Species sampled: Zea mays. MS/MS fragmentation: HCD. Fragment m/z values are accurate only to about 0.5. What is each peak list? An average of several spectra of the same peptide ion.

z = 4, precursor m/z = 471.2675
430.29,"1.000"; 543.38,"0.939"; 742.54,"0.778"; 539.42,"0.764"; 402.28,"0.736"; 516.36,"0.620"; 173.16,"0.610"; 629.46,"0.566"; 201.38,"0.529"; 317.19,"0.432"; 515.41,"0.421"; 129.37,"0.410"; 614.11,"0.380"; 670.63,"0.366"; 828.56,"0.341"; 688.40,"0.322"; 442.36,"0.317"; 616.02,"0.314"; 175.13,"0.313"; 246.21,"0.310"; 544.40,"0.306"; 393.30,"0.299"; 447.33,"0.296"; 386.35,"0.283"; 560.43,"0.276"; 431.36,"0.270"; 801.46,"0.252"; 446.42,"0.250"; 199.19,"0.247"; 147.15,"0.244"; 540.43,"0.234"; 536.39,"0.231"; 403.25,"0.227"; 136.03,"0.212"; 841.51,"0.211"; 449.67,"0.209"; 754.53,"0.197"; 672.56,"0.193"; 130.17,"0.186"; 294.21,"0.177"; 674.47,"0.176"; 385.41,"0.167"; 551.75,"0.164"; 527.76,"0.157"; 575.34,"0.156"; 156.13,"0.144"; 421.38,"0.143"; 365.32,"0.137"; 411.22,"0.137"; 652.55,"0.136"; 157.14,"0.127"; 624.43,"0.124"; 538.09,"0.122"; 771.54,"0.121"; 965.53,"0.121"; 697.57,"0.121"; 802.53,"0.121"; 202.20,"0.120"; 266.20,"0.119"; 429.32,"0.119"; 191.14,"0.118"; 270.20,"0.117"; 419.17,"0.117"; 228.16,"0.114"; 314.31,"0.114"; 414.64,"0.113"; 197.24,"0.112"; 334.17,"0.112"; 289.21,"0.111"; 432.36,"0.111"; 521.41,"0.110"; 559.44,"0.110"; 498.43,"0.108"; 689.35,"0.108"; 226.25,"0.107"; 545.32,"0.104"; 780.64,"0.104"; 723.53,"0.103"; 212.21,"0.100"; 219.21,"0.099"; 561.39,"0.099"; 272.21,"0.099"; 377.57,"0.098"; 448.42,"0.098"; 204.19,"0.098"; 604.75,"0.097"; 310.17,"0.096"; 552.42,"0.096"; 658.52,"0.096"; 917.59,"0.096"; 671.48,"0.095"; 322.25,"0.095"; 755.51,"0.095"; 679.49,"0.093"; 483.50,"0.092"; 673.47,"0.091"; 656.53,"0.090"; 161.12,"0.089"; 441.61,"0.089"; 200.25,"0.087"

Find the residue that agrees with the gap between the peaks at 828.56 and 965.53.
They sit 136.97 apart, and that matches histidine (H) (residue mass 137.06).

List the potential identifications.
RC(cam)ILIGDHHQLPPVVK, 0.99

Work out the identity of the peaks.
y1	147.15
y3^2+	173.16
y2	246.21
b4^2+	272.21
a2	289.21
b2	317.19
a3	402.28
b3	430.29
b3 isotope	431.36
y4	442.36
b8^2+	483.50
y5-18	521.41
y5	539.42
y5 isotope	540.43
b4	543.38
b4 isotope	544.40
y11^2+	614.11
b10^2+	616.02
y6	652.55
b5	656.53
y12^2+	670.63
b11^2+	672.56
y7	780.64
b7	828.56
y8	917.59
b8	965.53

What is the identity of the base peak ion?
m/z 430.29 is assigned as b3, that is, the first 3 residues (RCI), charge 1+.

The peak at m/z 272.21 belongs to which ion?
The signal at m/z 272.21 corresponds to b4^2+, namely the first 4 residues (RCIL), charge 2+.

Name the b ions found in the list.
b2, b3, b4, b5, b7, b8, b10 and b11.

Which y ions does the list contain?
y1, y2, y3, y4, y5, y6, y7, y8, y11 and y12.